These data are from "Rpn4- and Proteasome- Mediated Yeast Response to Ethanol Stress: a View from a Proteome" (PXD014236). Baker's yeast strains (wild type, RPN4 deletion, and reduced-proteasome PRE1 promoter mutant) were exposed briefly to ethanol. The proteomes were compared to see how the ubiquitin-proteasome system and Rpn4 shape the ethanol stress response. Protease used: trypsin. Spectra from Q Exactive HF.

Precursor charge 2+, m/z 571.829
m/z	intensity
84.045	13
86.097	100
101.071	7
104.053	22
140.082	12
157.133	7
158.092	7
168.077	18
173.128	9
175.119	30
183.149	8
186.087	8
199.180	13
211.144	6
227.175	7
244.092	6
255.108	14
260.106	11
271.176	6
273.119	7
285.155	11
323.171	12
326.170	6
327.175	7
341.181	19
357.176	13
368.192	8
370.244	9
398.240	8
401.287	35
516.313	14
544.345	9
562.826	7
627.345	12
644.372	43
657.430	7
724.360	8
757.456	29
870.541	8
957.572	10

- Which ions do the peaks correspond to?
  immonium Q-NH3 (84.045) | immonium L/I (86.097) | a1 (101.071) | a2 (158.092) | b2-H2O (168.077) | y1 (175.119) | b2 (186.087) | internal LI-CO (199.180) | internal LI (227.175) | internal QD (244.092) | b3-H2O (255.108) | y2-NH3 (271.176) | b3 (273.119) | internal IQD (357.176) | b4-H2O (368.192) | y3 (401.287) | y4 (516.313) | precursor-H2O^2+ (562.826) | b6 (627.345) | y5 (644.372) | b7-H2O (724.360) | y6 (757.456) | y7 (870.541) | y8 (957.572)

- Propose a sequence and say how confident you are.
  QGSLIQDLLR
Conf.: 0.99
Could also be: -

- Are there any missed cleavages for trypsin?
  No missed sites.